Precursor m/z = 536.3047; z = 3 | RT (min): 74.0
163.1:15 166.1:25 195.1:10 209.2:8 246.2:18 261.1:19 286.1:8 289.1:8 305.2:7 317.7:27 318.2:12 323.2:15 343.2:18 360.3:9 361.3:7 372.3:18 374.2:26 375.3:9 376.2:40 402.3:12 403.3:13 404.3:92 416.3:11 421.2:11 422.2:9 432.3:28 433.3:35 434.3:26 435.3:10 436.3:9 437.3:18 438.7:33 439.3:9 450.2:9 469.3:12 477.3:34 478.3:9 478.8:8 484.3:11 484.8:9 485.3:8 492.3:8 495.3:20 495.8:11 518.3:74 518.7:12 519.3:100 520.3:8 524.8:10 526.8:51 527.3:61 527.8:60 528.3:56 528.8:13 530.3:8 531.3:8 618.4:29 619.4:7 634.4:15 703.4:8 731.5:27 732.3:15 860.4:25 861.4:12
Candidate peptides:
- NSK[+304.2054]IEISELNR: very strong, 99%
Calculated mass: 1605.8993 Da
Precursor error: -4.4 ppm
Intensity explained: 18%
Bonds covered: 7 of 10
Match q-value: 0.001
Taxon: Homo sapiens
Interpreted peaks:
438.7  b5 2+
618.4  y5
731.5  y6
317.7  b3 2+
860.4  y7
495.3  b6 2+
732.3  y6 13C
634.4  b3
861.4  y7 13C
402.3  y3
703.4  y9 2+
289.1  y2
619.4  y5 13C

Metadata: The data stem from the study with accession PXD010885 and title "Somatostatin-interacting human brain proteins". The sample analysed here came from Homo sapiens. Peptides were produced with trypsin as the protease. Instrument = Orbitrap Fusion ETD; fragmentation = CID. MS2 resolution: low (0.5 m/z tolerance).